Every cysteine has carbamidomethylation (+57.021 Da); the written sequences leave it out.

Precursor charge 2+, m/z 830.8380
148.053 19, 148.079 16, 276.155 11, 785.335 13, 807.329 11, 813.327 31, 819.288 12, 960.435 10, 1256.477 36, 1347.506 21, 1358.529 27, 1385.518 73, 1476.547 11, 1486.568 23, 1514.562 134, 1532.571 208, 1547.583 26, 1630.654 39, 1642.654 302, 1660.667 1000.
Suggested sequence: IAECSSQLAEEEEK with a calcium ion in place of two protons (+37.947 Da) (unlocalised) (very likely, 90%)
Source protein: Myosin-10 (MYH10, P35580)
Observed mass: 1659.661 Da
Marked peaks: 276.155 is y2 | 1256.477 is b11 | 1347.506 is y11 | 1385.518 is b12 | 1476.547 is y12 | 1486.568 is a13 | 1514.562 is b13 | 1547.583 is y13 | 1660.667 is precursor

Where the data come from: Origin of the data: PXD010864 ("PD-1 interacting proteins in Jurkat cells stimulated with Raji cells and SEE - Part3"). Species sampled: Homo sapiens. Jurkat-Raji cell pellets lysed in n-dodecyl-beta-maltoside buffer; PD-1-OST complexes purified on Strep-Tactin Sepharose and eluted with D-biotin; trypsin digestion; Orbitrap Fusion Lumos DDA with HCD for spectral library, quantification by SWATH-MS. Recorded for this sample: strain: Jurkat T cells with Raji B cells; material: cell lysate; extract: Strep-Tactin affinity purification of PD-1 complexes. Digestion of the proteins employed trypsin. Spectra were acquired on Orbitrap Fusion Lumos. Note that fragments of known charge are reported as if singly charged.